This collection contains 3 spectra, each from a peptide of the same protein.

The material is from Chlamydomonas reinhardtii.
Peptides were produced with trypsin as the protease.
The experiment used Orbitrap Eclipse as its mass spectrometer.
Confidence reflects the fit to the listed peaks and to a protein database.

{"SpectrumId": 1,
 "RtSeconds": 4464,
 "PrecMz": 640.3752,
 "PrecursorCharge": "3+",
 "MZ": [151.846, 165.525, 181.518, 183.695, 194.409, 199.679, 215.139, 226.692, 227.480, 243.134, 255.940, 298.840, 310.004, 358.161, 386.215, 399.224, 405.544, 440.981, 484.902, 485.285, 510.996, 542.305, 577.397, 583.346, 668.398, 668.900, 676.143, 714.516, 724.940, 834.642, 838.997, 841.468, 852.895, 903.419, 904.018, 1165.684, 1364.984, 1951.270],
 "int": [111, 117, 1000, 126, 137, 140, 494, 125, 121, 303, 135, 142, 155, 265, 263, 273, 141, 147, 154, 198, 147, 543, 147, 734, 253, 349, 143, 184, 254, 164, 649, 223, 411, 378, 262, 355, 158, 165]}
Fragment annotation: 386.215 = y4, 485.285 = y5 +V, 542.305 = y6 +G, 841.468 = y8 +WI, 1165.684 = y11 +PVK, 583.346 = y11^2+, 668.398 = y13^2+ +GI, 724.940 = y14^2+ +I, 838.997 = y16^2+ +DL, 243.134 = b2 +IE, 358.161 = b3 +D, 215.139 = a2, 399.224 = internal DLIG, 668.900 = y13^2+ 13C
Sequence: IEDLIGIPVKWIGVGPGR
Reliability: near certain, 99%
Other candidates: none close

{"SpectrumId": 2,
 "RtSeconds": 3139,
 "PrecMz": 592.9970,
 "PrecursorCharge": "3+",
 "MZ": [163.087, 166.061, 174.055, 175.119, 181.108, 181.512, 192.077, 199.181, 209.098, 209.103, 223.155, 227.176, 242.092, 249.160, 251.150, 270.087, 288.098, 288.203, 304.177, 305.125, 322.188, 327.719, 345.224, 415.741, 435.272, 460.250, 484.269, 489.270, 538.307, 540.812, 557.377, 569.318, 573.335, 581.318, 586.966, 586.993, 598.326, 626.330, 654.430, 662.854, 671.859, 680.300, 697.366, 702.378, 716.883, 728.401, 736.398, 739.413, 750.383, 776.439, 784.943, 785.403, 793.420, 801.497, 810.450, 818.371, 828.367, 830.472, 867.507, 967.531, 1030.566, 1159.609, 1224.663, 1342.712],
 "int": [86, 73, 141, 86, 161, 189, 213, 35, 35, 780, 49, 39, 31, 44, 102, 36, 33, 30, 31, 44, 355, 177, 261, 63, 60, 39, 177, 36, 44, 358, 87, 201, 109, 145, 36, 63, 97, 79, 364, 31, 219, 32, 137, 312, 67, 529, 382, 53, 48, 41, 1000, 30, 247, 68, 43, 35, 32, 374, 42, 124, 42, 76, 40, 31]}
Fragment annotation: 175.119 = y1 +R, 288.203 = y2 +L, 345.224 = y3 +G, 460.250 = y4 +D, 573.335 = y5 +I, 702.378 = y6 +E, 830.472 = y7 +K, 415.741 = y7^2+, 967.531 = y8 +H, 484.269 = y8^2+, 540.812 = y9^2+ +L, 598.326 = y10^2+ +D, 1342.712 = y11 +F, 671.859 = y11^2+, 728.401 = y12^2+ +L, 784.943 = y13^2+ +L, 569.318 = y14^3+ +H, 209.103 = b2 +AH, 322.188 = b3 +L, 435.272 = b4 +L, 697.366 = b6 +FD, 810.450 = b7 +L, 538.307 = b9^2+ +HK, 716.883 = b12^2+ +EID, 662.854 = y11-H2O^2+, 304.177 = b3-H2O, 793.420 = b14-NH3^2+, 181.108 = a2, 586.993 = p-H2O^3+, 199.181 = internal LL-CO, 223.155 = internal HL-CO, 227.176 = internal LL, 251.150 = internal HL, 489.270 = internal LLFD
Sequence: AHLLFDLHKEIDGLR
Reliability: near certain, 99%
Other candidates: none close

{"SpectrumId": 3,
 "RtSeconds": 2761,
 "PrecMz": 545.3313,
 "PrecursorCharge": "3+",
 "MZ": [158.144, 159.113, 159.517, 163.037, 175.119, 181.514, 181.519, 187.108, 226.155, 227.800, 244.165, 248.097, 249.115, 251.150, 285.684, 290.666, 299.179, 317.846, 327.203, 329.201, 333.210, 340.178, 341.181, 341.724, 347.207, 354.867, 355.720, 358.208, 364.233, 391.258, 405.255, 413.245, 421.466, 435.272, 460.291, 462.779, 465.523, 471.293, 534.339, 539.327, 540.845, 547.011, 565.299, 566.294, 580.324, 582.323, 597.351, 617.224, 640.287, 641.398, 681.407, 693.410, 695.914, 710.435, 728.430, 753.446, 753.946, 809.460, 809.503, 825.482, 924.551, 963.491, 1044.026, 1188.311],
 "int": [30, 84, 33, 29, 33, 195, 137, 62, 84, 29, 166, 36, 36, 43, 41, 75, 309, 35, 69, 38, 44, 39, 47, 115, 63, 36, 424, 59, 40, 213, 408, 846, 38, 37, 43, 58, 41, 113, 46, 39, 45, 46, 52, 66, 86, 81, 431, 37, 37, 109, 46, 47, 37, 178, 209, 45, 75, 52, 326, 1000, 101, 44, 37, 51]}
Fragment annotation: 244.165 = y2 +PK, 358.208 = y3 +N, 471.293 = y4 +L, 641.398 = y6 +GI, 728.430 = y7 +S, 825.482 = y8 +P, 413.245 = y8^2+, 924.551 = y9 +V, 462.779 = y9^2+, 753.446 = y14^2+, 347.207 = b3 +KFA, 460.291 = b4 +L, 597.351 = b5 +H, 299.179 = b5^2+, 710.435 = b6 +L, 355.720 = b6^2+, 809.503 = b7 +V, 405.255 = b7^2+, 695.914 = b13^2+, 226.155 = y2-H2O, 341.181 = y3-NH3, 329.201 = b3-H2O, 580.324 = b5-NH3, 290.666 = b5-NH3^2+, 693.410 = b6-NH3, 539.327 = p-H2O^3+, 251.150 = internal LH, 364.233 = internal LHL, 435.272 = internal ALHL, 582.323 = internal PSGILN, 753.946 = y14^2+ 13C
Sequence: KFALHLVPSGILNPK
Reliability: near certain, 99%
Other candidates: none close

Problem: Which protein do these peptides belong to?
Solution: Adenylosuccinate synthetase, chloroplastic (PURA, A8IW34).

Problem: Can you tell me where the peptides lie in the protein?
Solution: KFALHLVPSGILNPK (82-96), AHLLFDLHKEIDGLR (136-150), IEDLIGIPVKWIGVGPGR (434-451).

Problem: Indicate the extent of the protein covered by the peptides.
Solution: 10% of the sequence (48 out of 463 residues).